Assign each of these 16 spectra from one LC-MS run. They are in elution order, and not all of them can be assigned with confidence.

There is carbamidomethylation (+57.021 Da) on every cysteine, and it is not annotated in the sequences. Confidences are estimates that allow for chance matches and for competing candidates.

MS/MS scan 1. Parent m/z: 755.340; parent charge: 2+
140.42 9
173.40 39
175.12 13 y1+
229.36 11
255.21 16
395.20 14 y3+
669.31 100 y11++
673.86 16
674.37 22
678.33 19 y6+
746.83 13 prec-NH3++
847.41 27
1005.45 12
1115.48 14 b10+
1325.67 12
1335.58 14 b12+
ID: GDEWTSRPGEGYR
How sure: high

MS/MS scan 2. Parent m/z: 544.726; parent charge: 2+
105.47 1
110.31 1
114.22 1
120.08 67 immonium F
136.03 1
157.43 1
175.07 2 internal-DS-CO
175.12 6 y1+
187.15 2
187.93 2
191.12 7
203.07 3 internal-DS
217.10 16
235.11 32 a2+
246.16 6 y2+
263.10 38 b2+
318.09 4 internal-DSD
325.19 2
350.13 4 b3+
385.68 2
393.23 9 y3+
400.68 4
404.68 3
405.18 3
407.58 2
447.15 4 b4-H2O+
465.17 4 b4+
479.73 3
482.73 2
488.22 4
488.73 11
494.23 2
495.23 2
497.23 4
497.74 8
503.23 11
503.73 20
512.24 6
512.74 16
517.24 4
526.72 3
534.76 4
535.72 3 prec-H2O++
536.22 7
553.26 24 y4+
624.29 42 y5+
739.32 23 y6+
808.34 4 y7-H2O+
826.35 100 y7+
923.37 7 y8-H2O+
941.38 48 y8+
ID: FDSDACFAR
How sure: very high

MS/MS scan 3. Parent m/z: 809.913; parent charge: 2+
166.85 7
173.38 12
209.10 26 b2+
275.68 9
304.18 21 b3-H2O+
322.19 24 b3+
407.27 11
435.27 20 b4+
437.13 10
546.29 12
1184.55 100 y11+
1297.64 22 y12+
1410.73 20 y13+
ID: HAIIPSDDELAANPR
How sure: low

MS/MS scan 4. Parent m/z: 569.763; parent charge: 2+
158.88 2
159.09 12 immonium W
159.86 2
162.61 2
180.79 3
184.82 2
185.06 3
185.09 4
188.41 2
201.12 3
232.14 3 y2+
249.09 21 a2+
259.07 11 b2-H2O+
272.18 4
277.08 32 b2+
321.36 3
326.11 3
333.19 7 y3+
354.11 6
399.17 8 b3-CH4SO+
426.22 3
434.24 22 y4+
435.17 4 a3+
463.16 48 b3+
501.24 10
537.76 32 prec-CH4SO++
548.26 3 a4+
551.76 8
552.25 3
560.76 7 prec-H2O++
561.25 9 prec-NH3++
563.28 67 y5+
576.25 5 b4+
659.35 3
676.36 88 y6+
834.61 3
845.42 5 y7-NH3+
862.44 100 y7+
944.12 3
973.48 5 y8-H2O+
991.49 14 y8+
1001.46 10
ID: M(+15.99)EWIETTGR
How sure: very high

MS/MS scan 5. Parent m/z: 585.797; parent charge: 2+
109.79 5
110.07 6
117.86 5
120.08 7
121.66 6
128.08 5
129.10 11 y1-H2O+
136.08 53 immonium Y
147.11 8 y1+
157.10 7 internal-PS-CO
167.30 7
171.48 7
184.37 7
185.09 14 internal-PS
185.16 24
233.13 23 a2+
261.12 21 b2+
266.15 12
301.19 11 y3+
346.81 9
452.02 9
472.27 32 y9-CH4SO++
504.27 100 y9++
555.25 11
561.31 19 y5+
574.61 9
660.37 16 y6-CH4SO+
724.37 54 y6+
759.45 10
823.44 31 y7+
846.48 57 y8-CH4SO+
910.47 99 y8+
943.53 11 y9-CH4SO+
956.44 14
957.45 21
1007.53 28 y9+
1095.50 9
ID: YPSVYLM(+15.99)GPK
How sure: very high

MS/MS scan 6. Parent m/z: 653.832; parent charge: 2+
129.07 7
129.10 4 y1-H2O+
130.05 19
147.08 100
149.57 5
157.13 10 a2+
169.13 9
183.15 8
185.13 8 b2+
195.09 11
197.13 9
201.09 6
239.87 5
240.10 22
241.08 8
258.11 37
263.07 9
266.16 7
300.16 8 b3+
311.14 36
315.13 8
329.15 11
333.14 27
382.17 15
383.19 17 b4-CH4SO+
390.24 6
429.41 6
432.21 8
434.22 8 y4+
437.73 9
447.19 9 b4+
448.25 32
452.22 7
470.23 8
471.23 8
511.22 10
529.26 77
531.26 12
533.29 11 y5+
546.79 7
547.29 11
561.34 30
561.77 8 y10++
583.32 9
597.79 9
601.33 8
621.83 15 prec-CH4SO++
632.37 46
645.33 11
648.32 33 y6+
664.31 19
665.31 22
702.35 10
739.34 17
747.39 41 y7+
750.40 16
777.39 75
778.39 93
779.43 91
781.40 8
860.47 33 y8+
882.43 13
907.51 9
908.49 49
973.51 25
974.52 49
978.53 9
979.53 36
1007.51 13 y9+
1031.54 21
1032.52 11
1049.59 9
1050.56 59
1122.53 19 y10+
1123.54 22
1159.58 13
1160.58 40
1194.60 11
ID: LADM(+15.99)LVDVESAK
How sure: high
Probable co-eluting peptide: EQAAQFAITATR (2+), giving 258.11 [b2+], 329.15 [b3+], 448.25 [y4+], 561.34 [y5+], 632.37 [y6+]

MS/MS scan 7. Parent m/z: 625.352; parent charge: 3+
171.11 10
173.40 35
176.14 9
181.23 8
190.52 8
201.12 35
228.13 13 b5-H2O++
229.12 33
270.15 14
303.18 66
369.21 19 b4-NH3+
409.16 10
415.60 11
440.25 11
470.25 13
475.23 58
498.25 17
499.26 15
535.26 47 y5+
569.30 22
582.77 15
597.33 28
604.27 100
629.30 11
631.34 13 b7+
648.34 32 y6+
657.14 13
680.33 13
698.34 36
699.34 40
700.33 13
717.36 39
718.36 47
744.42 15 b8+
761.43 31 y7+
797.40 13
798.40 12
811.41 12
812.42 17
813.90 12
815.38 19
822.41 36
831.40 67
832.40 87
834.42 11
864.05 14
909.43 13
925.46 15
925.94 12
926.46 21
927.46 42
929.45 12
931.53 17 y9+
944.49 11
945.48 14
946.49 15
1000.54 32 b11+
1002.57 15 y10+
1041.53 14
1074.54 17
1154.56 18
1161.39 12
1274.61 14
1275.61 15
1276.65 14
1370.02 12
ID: SKGISGTIQAGILLPM(+15.99)SGK
How sure: high
Probable co-eluting peptide: VEPTAVAEEINIEGDQR (3+), giving 229.12 [b2+], 303.18 [y2+], 475.23 [y4+], 498.25 [b5+], 597.33 [b6+], 604.27 [y5+], 717.36 [y6+], 797.40 [b8+], 831.40 [y7+], 944.49 [y8+]

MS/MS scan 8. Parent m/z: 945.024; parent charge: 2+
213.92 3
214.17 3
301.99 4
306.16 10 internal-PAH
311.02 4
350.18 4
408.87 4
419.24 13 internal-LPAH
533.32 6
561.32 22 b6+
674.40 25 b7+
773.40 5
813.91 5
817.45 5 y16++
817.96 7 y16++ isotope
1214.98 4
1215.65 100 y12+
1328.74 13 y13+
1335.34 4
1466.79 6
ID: AALPAHIPVFVGTGQPSAR
How sure: low

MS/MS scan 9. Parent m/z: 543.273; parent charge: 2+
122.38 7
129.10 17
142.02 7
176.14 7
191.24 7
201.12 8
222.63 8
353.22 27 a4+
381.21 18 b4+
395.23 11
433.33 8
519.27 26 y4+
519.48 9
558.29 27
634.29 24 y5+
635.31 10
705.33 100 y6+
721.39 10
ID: (-17.03)-QLGVADSWAR
How sure: high

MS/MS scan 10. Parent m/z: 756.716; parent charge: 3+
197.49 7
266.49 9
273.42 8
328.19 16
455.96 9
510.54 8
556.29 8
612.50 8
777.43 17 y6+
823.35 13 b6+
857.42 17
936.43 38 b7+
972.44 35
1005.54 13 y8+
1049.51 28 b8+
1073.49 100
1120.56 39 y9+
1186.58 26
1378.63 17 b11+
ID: YRECDVLLVDDIQFLQNK
How sure: high
Probable co-eluting peptide: VDLITDTAEAFYR (2+), giving 328.19 [b3+], 556.29 [y4+], 857.42 [y7+], 972.44 [y8+], 1073.49 [y9+], 1186.58 [y10+]

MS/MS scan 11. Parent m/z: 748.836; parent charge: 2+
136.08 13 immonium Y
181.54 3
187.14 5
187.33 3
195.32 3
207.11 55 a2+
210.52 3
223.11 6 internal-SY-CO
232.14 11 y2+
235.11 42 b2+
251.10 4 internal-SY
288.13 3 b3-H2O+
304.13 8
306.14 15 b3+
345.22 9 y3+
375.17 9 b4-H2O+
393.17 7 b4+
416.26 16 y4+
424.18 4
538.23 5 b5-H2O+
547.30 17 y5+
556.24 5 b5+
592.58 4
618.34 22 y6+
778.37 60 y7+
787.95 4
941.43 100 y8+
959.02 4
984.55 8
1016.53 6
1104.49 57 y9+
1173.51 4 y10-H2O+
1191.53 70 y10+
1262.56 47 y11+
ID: SFASYYCAMALGR
How sure: very high

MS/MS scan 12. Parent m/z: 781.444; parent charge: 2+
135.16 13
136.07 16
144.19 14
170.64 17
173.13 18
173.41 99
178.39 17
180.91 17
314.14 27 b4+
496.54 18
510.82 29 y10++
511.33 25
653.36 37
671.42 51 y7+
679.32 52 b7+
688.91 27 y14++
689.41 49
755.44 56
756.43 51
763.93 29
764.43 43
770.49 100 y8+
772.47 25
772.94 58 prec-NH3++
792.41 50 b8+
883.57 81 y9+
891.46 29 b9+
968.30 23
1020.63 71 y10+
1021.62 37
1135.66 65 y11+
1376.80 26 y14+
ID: GQGALDHLVALALAGR
How sure: high

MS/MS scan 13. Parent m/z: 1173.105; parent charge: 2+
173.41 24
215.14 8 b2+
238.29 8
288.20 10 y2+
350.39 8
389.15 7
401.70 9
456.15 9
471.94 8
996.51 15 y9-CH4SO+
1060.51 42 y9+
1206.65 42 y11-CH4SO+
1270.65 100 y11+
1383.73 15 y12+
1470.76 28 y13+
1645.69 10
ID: LTIAFDDVSLPLPQM(+15.99)TSPDIR
How sure: high

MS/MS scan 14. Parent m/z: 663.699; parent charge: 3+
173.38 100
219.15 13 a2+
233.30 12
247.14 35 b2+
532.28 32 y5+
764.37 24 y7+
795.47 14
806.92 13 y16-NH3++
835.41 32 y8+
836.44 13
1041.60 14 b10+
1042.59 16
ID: FVIPAELTGLLATMGQATR
How sure: high

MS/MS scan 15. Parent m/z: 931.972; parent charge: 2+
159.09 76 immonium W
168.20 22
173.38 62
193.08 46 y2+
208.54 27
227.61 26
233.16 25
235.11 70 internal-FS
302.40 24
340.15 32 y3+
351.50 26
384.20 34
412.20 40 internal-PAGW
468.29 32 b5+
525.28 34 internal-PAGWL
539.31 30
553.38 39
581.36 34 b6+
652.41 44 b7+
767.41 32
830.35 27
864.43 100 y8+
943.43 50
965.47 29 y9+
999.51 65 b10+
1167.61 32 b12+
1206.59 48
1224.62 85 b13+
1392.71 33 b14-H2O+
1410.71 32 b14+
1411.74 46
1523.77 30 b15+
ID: GPSLLIADMTPAGWLFSS
How sure: very high

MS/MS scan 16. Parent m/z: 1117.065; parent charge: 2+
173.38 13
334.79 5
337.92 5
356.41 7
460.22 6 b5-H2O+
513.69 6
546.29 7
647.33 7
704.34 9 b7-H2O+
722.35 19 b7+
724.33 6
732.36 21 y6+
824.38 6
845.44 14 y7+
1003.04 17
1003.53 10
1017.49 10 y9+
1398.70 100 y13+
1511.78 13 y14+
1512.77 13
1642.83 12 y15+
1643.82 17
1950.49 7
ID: LGSYGIMLPGQVGDLPDLEMK
How sure: high

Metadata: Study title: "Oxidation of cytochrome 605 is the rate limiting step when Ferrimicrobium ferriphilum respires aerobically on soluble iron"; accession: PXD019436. Source organism: Ferrimicrobium acidiphilum DSM 19497. Conditions of this sample: strain: DSM 19497; material: cells. Digestion protease: trypsin. Spectra were recorded on Orbitrap Fusion using HCD fragmentation.